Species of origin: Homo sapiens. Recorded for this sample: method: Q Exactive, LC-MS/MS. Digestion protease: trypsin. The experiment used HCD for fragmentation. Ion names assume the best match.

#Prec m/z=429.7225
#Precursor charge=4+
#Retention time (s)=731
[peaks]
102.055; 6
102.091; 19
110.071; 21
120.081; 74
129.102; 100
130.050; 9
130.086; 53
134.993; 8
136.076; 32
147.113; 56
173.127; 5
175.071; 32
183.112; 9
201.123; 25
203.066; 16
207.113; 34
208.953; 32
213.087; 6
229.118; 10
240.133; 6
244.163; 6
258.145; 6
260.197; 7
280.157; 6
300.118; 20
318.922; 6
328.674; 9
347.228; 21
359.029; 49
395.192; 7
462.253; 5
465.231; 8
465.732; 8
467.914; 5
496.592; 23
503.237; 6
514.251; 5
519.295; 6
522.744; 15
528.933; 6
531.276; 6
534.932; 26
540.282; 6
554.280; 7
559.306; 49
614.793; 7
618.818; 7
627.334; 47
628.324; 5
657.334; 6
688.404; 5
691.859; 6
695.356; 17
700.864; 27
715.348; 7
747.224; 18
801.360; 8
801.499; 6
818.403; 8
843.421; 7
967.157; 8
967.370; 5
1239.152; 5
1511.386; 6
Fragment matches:
147.11,y1 +K
260.20,y2 +I
347.23,y3 +S
462.25,y4 +D
559.31,y5 +P
280.16,y5++
519.30,y9++
627.33,y11++ +SE
700.86,y12++ +F
496.59,y13+++ +S
534.93,y14+++ +D
229.12,b2 +ID
129.10,y1-H2O
130.09,y1-NH3
691.86,y12-H2O++
201.12,a2
175.07,internal-DS-CO
203.07,internal-DS
213.09,internal-PD
300.12,internal-PDS
102.06,immonium E
110.07,immonium H
120.08,immonium F
Possible peptides:
1. IDSFSERGHKPDSIK	0.99
Formula: C74H118N22O25 | Calculated monoisotopic mass: 1714.8638 Da | Error: -1.7 ppm | Share of listed intensity explained: 60% | Bond coverage: 10 of 14 | From protein: Phosphatidylcholine translocator ABCB4 (ABCB4, P21439) | Position in protein: 377-391 | Protein's organism: Homo sapiens | Order not shown by the fragments: S5-E6, R7-K10